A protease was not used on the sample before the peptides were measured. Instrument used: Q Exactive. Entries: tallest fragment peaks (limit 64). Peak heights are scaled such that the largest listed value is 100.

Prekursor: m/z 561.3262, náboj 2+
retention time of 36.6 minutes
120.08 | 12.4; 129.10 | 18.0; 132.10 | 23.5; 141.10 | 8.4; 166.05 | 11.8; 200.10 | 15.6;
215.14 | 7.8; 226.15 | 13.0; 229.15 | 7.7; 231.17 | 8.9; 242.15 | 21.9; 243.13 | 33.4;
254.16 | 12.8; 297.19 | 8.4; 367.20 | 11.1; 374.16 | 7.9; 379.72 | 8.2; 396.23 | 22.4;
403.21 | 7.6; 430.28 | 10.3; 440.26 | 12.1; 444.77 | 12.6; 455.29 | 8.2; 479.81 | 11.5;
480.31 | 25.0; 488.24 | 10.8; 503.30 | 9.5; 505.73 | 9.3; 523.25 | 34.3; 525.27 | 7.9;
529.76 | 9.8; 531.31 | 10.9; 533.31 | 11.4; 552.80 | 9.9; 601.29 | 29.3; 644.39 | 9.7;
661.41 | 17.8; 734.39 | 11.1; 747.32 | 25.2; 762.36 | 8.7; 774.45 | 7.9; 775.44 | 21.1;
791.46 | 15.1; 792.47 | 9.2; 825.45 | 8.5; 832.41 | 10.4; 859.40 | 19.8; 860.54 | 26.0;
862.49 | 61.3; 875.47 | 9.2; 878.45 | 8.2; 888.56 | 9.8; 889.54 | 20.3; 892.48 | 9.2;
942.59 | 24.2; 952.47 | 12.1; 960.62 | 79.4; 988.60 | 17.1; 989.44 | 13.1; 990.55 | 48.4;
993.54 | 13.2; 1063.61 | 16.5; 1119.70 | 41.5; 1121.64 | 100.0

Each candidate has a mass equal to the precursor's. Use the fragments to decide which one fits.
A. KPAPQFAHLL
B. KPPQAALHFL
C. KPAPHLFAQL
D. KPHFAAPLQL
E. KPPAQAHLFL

C
A count of matched b and y ions gives 6 for A, 4 for B, 11 for C, 5 for D and 4 for E.

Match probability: 99%
Marked peaks: 120.08 F immonium, 132.10 y1, 226.15 b2, 242.15 y2-H2O, 243.13 y2-NH3, 297.19 b3, 396.23 b7++, 403.21 int. PAPH, 531.31 b5, 552.80 precursor-NH3++, 644.39 b6, 791.46 b7, 825.45 y7, 862.49 b8, 990.55 b9, 993.54 y9, 1121.64 precursor